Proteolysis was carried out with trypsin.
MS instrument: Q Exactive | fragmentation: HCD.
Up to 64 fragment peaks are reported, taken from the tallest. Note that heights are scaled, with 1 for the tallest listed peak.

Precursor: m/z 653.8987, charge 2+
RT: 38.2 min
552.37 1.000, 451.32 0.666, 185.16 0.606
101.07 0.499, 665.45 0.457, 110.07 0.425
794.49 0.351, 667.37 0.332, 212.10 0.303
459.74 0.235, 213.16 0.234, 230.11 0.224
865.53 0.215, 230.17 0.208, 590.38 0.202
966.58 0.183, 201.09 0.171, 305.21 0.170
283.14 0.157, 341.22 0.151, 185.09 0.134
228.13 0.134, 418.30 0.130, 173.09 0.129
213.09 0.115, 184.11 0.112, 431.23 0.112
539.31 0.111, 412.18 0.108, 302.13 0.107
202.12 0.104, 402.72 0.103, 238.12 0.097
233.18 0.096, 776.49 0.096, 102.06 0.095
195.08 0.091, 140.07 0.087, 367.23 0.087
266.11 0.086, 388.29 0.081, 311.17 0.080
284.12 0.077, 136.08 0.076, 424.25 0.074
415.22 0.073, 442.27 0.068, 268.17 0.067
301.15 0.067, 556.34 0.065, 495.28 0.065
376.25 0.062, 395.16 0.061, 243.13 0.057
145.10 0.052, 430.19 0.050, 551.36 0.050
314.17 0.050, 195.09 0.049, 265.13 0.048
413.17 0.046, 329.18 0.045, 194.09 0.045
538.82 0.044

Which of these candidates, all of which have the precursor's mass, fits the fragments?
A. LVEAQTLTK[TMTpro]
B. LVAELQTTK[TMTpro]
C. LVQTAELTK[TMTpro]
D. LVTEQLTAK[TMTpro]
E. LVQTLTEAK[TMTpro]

Result: C, LVQTAELTK[TMTpro].

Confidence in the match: 0.99
Fragment assignments: 101.07 imm Q, 102.06 imm E, 145.10 TA-CO internal, 173.09 TA internal, 185.16 a2, 201.09 AE internal, 202.12 QT-CO internal, 212.10 QT-H2O internal, 213.16 b2, 228.13 VQ internal, 230.11 QT internal, 243.13 EL internal, 283.14 QTA-H2O internal, 284.12 TAE-H2O internal, 301.15 QTA internal, 302.13 TAE internal, 305.21 tag ion, 311.17 VQT-H2O internal, 314.17 AEL internal, 329.18 VQT internal, 341.22 b3, 415.22 TAEL internal, 424.25 b4-H2O, 430.19 QTAE internal, 442.27 b4, 451.32 y1, 538.82 y7-H2O²⁺, 539.31 y7-NH3²⁺, 552.37 y2, 665.45 y3, 776.49 y4-H2O, 794.49 y4, 865.53 y5, 966.58 y6